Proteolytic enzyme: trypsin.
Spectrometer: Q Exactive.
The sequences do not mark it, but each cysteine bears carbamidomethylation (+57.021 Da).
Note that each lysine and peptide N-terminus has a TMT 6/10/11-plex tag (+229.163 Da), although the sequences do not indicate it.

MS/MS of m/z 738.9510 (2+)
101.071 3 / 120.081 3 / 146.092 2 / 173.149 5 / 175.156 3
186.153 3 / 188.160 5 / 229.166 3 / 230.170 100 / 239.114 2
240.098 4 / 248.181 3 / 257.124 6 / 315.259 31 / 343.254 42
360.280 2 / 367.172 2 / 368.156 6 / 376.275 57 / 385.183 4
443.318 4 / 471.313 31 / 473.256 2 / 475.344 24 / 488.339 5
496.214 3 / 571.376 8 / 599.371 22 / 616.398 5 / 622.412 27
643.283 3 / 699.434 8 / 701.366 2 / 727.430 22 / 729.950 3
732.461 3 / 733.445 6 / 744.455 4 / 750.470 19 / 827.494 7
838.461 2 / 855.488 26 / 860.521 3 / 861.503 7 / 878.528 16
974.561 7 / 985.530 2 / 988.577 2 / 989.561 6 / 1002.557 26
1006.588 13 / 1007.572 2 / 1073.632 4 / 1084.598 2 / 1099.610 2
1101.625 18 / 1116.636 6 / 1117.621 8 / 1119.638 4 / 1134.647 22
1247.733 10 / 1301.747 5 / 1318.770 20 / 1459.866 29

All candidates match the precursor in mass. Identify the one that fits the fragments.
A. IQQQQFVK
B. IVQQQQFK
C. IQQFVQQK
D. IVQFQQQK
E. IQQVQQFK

The answer is IQQQQFVK, option A.

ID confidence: firm, 99%
Fragment matches: 101.071 -> Q immonium, 120.081 -> F immonium, 230.170 -> cleaved tag, 257.124 -> QQ internal, 315.259 -> a1, 343.254 -> b1, 376.275 -> y1, 385.183 -> QQQ internal, 443.318 -> a2, 471.313 -> b2, 475.344 -> y2, 571.376 -> a3, 599.371 -> b3, 622.412 -> y3, 699.434 -> a4, 727.430 -> b4, 729.950 -> precursor-18^2, 732.461 -> y4-18, 733.445 -> y4-17, 750.470 -> y4, 827.494 -> a5, 838.461 -> b5-17, 855.488 -> b5, 861.503 -> y5-17, 878.528 -> y5, 974.561 -> a6, 985.530 -> b6-17, 989.561 -> y6-17, 1002.557 -> b6, 1006.588 -> y6, 1073.632 -> a7, 1084.598 -> b7-17, 1101.625 -> b7, 1117.621 -> y7-17, 1134.647 -> y7